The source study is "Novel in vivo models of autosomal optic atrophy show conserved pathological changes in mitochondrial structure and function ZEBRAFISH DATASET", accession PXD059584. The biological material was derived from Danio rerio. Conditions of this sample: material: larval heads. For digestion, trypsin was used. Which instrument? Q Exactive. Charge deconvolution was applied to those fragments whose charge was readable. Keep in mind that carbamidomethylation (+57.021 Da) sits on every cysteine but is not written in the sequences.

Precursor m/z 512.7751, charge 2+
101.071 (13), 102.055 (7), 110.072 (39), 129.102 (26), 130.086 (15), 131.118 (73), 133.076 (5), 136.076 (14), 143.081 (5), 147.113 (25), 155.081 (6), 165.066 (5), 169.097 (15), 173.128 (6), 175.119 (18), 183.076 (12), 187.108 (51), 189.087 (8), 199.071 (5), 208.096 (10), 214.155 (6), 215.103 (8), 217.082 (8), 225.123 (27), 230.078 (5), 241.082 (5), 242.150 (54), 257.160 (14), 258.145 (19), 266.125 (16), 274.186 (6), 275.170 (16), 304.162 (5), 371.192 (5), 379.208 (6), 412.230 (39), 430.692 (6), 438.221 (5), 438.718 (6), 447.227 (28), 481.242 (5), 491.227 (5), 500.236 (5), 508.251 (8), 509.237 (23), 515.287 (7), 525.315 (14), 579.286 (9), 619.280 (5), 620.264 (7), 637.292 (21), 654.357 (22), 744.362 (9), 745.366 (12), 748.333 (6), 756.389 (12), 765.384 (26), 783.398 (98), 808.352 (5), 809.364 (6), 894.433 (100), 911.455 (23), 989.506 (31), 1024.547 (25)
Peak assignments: 894.433 (y7-17), 783.398 (y6), 242.150 (b2), 110.072 (imm. H), 412.230 (y3), 447.227 (y7-18^2), 225.123 (b2-17), 129.102 (y1-18), 765.384 (y6-18), 147.113 (y1), 1024.547 (p), 509.237 (int. EEIH), 911.455 (y7), 654.357 (y5), 258.145 (y2-17), 275.170 (y2), 266.125 (int. HQ), 130.086 (y1-17), 525.315 (y4), 257.160 (y2-18), 101.071 (imm. Q), 508.251 (int. EIHQ), 102.055 (imm. E), 214.155 (a2), 379.208 (int. IHQ), 371.192 (b3), 500.236 (b4)
Call: LQEEIHQK (very likely, 90%)
PTMs: none
Calculated monoisotopic mass: 1023.5349 Da
Precursor error: +0.7 ppm
Bonds covered: 7 of 7
Precursor neutral mass: 1023.536 Da
Order taken from the database: none